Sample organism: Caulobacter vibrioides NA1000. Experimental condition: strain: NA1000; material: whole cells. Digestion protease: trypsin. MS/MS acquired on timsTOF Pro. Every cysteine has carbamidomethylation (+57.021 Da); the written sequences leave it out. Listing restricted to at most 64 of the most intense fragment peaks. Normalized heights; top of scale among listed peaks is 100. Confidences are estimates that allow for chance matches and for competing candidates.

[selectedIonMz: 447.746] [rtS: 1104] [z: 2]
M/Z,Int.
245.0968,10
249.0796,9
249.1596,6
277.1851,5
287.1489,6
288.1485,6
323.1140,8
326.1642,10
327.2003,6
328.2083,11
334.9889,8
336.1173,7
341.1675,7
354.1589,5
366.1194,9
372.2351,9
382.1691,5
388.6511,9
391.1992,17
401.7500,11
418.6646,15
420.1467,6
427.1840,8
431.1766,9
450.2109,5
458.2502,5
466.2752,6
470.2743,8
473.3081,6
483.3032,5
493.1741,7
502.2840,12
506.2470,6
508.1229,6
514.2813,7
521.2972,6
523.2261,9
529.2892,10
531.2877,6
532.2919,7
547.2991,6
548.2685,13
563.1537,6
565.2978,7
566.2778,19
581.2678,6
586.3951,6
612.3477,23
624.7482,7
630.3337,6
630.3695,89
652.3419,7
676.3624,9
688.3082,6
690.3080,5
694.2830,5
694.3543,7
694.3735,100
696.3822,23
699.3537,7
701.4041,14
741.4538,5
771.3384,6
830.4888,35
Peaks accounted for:
391.20 y3
547.30 y4
694.37 y5
327.20 y3-CH4SO
483.30 y4-CH4SO
529.29 y4-H2O
630.37 y5-CH4SO
Assignment: SIFRPM[Oxidation]K
Chance of being right: 90%
Mods: oxidation on M6 | Molecular formula: C40H67N11O10S | Matched intensity: 32% | Bonds covered: 3 of 6 | From protein: Glutathione reductase (CCNA_02387, A0A0H3C9N8) | Residues whose order the peaks leave open: S1-I2, P5-K7